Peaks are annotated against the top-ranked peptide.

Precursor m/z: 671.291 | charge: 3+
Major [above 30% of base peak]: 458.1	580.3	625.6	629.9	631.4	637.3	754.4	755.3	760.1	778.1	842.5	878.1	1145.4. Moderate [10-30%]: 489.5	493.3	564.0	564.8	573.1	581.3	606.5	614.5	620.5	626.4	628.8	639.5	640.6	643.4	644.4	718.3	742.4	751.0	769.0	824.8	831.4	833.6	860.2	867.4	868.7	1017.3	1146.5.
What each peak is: 458.1 [b5], 493.3 [y5], 573.1 [b12^2], 580.3 [y6], 581.3 [y6+i], 606.5 [y12^2], 629.9 [b13^2], 754.4 [y8], 755.3 [y8+i], 760.1 [b16^2], 769.0 [y16-18^2], 778.1 [y16^2], 842.5 [y17^2], 867.4 [y9], 878.1 [y18^2], 1017.3 [b11], 1145.4 [b12], 1146.5 [b12+i]
Interpretation: GAEAEGGDNSEQLSSSSASTK, probability 90%
Modified residues: none; Elemental formula: C77H126N24O39; Monoisotopic mass: 2010.8614 Da; Cleavages seen: 9 of 20; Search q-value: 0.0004; Organism: Mus musculus; Observed mass: 2010.851 Da

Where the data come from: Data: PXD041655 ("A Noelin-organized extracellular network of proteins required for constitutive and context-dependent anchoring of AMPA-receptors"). Organisms in this study: Mus musculus and Rattus norvegicus. The sample: method: Orbitrap Elite, nanoLC-MS/MS, CID top-10, positive; genotype: wild type; treatment: affinity purification with anti-His-tag antibody. The enzyme used for digestion was trypsin. Precursors were fragmented using CID. Expect fragment mass errors of up to 0.5 m/z.